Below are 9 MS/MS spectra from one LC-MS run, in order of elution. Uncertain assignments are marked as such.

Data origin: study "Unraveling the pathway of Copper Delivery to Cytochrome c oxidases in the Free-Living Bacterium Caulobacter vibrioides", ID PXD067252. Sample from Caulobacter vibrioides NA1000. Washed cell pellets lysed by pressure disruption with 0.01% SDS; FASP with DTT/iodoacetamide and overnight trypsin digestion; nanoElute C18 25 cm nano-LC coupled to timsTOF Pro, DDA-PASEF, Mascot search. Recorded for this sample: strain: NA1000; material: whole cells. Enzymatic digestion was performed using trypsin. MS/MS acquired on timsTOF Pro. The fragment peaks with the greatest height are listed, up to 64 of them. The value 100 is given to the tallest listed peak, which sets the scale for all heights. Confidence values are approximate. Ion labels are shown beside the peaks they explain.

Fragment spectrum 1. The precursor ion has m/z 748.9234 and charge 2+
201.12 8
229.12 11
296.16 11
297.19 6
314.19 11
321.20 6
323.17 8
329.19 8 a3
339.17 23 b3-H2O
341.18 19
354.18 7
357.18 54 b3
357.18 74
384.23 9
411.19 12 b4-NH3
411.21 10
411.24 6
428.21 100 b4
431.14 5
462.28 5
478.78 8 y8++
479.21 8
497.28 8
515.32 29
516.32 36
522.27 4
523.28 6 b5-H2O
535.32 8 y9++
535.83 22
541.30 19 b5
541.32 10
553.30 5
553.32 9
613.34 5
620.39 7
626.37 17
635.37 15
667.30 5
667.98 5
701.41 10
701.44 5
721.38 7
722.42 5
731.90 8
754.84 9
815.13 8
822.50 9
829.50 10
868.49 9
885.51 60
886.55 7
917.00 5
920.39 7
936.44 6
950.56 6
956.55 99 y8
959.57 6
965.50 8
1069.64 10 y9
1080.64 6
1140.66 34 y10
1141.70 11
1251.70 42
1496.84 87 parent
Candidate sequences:
* ENIALRLKGEEPK, low

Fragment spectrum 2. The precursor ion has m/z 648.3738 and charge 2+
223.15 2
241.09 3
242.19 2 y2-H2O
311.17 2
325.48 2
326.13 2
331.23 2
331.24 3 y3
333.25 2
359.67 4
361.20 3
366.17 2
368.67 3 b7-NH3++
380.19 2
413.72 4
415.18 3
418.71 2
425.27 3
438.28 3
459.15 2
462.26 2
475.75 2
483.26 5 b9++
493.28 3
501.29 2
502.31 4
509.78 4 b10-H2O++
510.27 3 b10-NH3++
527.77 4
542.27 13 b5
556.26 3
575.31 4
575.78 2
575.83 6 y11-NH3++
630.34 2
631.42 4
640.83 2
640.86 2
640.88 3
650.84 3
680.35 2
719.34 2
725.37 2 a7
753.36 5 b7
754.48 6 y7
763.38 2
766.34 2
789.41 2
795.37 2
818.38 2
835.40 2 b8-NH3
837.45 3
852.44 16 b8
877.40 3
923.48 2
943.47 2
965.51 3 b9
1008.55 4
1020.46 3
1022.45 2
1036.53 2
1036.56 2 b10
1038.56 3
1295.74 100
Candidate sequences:
* QAARDPNVLAIK, high
Modified residues: none; Error: -2.1 ppm; Order not fixed by the main ion series: Q1-D5, P6-N7, I11-K12

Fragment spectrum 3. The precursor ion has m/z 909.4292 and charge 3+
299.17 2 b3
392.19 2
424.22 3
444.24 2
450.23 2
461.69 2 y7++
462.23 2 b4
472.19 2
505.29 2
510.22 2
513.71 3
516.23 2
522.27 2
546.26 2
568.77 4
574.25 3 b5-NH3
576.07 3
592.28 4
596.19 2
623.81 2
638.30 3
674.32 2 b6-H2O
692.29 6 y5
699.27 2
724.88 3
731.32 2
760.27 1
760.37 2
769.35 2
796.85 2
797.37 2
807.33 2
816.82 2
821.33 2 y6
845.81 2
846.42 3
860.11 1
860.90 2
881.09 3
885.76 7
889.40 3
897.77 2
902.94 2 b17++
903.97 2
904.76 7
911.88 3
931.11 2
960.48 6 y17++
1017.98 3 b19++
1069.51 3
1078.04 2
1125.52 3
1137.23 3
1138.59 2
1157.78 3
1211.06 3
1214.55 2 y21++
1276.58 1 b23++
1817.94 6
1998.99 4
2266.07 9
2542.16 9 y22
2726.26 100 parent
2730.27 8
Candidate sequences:
* ALNYETDTVKGPSVDLTTEGYHC[+57.0215]R, high
Modified residues: carbamidomethylation on C23; Error: +0.2 ppm; Order not fixed by the main ion series: A1-L2, E5-D7, T8-T17, G20-C23

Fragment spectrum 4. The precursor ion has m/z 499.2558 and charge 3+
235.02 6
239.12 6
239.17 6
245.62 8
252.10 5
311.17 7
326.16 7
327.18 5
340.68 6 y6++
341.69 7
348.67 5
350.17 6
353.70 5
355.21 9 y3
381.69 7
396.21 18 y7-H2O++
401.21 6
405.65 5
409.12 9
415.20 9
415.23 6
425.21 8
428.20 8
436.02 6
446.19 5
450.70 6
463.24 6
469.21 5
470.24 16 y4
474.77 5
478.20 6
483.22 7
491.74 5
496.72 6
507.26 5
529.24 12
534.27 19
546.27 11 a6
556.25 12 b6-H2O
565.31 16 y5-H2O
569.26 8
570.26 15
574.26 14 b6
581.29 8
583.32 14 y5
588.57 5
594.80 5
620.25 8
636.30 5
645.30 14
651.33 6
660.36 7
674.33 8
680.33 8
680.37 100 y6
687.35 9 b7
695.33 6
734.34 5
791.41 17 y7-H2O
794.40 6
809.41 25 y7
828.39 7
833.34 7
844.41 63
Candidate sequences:
* MSQGGLLEPLDHAK, high
Modified residues: none; Error: -3.0 ppm; Order not fixed by the main ion series: M1-L6, H12-K14

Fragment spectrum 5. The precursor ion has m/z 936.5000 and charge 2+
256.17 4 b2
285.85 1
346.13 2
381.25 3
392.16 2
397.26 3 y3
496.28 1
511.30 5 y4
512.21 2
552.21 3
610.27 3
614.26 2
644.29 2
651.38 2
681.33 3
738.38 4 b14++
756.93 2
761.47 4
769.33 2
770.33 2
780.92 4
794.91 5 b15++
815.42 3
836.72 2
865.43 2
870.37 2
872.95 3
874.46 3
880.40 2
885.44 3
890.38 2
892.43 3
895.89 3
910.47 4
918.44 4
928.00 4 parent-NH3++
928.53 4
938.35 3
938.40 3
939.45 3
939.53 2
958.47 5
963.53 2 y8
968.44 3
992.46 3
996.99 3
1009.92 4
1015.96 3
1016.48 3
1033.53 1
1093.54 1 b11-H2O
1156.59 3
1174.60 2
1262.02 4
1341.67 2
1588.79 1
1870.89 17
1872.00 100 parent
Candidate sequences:
* VRPGDLGVDAMHINLHK, high
Modified residues: none; Error: +1.0 ppm; Order not fixed by the main ion series: V1-R2, P3-D9, A10-I13, H16-K17

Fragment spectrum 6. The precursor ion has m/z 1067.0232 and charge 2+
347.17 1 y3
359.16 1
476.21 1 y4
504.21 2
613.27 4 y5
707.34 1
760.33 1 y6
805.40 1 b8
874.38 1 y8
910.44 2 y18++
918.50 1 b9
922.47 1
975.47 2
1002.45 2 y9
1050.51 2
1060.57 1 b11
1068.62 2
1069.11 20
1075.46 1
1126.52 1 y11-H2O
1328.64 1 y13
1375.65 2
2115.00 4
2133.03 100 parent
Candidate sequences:
* AIETGSFVLAAAQGGFHEDGR, high
Modified residues: none; Error: +1.5 ppm; Order not fixed by the main ion series: A1-E3, T4-V8, D19-R21

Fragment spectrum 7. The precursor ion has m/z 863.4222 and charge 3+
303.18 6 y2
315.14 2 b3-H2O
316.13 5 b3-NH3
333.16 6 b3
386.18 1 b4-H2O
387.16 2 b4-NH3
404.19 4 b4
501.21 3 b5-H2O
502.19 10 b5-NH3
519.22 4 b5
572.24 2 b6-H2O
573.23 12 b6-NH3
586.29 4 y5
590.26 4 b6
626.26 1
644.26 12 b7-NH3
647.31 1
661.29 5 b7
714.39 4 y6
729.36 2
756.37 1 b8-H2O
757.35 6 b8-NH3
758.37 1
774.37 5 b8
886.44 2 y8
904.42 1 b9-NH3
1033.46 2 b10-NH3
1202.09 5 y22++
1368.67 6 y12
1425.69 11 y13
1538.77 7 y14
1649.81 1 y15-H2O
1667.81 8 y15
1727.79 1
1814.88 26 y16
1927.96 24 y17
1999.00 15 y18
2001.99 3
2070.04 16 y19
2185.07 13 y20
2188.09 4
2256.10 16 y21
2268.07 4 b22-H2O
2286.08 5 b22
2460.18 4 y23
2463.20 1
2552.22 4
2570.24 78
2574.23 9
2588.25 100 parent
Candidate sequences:
* QGFADAALFEIGPTFHGDKPADQR, very high
Modified residues: none; Error: -0.3 ppm; Order not fixed by the main ion series: P13-H16, G17-D18, P20-D22, Q23-R24

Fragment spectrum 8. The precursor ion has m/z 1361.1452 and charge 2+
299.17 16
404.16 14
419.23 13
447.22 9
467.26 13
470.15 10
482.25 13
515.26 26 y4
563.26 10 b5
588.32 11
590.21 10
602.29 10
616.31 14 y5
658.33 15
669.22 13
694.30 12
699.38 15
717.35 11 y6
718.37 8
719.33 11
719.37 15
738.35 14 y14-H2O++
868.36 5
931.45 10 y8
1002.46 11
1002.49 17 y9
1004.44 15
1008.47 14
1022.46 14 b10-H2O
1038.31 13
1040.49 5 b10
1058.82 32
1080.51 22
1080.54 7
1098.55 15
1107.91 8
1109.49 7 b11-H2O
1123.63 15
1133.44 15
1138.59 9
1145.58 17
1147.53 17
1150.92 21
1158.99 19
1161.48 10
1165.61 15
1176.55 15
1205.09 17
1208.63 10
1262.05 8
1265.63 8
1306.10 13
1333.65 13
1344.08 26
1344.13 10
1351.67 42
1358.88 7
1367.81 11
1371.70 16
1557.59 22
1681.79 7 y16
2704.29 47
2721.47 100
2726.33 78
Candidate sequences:
* IFNGMTAASFSTASAYVADVTTPENR, high
Modified residues: none; Error: +0.2 ppm; Order not fixed by the main ion series: I1-M5, T6-F10, S11-V17, D19-V20, P23-R26

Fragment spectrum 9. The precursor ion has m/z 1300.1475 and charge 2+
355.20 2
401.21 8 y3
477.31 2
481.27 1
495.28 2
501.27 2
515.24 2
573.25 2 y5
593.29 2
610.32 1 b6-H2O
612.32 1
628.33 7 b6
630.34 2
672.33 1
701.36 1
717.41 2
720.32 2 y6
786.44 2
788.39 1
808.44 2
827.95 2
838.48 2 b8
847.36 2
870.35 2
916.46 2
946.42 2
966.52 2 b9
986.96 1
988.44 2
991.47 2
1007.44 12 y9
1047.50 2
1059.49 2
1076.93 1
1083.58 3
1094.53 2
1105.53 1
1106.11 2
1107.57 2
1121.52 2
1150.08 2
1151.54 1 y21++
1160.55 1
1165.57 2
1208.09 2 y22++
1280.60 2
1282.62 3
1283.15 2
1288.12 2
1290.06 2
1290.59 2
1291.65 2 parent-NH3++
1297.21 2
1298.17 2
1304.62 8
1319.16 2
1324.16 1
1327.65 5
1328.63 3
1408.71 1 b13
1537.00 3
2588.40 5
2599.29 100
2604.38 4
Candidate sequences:
* ALLDSQPLQVEDVALETGFGDPER, high
Modified residues: none; Error: -0.3 ppm; Order not fixed by the main ion series: A1-L2, D4-Q6, P7-L8, V10-V13, A14-L15, E16-G18, G20-D21, P22-R24